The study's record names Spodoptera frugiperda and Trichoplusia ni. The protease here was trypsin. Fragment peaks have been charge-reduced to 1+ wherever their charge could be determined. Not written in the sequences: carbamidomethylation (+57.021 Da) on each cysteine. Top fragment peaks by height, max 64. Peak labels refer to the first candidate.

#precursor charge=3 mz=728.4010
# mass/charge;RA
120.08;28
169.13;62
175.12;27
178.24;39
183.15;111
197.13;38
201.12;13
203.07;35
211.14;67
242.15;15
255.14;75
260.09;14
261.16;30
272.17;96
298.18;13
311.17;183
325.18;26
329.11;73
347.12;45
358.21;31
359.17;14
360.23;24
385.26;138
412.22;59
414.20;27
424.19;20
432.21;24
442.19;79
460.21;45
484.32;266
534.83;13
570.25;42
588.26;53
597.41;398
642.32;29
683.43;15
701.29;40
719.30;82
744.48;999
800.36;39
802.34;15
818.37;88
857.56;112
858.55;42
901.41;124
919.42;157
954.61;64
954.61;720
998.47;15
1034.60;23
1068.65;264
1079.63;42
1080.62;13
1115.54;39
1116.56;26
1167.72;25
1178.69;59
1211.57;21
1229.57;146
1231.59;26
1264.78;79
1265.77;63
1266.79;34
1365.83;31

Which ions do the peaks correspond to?
175.12 y1 | 272.17 y2 | 385.26 y3 | 484.32 y4 | 597.41 y5 | 744.48 y6 | 857.56 y7 | 954.61 y8 | 1068.65 y9 | 534.83 y9^2 | 1167.72 y10 | 1264.78 y11 | 1365.83 y12 | 203.07 b2 | 260.09 b3 | 347.12 b4 | 460.21 b5 | 588.26 b6 | 719.30 b7 | 818.37 b8 | 919.42 b9 | 1115.54 b11 | 1229.57 b12 | 255.14 y2-NH3 | 329.11 b4-H2O | 442.19 b5-H2O | 570.25 b6-H2O | 701.29 b7-H2O | 800.36 b8-H2O | 901.41 b9-H2O | 998.47 b10-H2O | 1211.57 b12-H2O | 432.21 a5 | 169.13 int PV-CO | 183.15 int PL-CO | 197.13 int PV | 201.12 int SI | 211.14 int PL | 242.15 int IQ | 261.16 int LF | 298.18 int VTP | 311.17 int PVN | 325.18 int NPL | 358.21 int PLF | 359.17 int QMV | 360.23 int FLV | 412.22 int TPVN | 120.08 imm F

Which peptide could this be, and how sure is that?
SDGSIQMVTPVNPLFLVLPR
How sure: almost certain

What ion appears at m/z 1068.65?
The ion y9 accounts for m/z 1068.65: the last 9 residues (NPLFLVLPR), charge 1+.

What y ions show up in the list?
y1, y2, y3, y4, y5, y6, y7, y8, y9, y10, y11 and y12.

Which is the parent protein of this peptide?
Ribonuclease H2 subunit B (LOC113492825, A0A7E5VDC9, Trichoplusia ni), residues 87 to 106.

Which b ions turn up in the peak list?
b2, b3, b4, b5, b6, b7, b8, b9, b11 and b12.